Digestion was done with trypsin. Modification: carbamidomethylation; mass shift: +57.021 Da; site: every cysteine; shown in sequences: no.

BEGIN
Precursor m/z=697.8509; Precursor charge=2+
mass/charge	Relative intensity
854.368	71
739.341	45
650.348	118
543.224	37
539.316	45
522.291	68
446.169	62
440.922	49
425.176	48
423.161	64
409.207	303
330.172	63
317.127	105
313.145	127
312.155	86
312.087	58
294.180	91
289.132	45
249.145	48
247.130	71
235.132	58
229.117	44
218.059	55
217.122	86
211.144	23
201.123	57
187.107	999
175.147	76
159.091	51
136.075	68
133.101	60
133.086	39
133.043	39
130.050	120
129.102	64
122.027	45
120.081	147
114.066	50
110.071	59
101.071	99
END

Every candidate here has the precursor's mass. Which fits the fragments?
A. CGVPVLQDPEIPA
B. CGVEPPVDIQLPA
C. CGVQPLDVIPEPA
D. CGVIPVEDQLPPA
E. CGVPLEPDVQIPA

(B)

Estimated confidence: 99%
Fragment annotation:
- 187.107: y2
- 218.059: b2
- 317.127: b3
- 446.169: b4
- 543.224: b5
- 739.341: b7
- 854.368: b8
- 133.043: a1
- 289.132: a3
- 294.180: int(PPV)
- 312.155: int(PVD)
- 409.207: int(PPVD)
- 522.291: int(PPVDI)
- 650.348: int(PPVDIQ)
- 101.071: imm. Q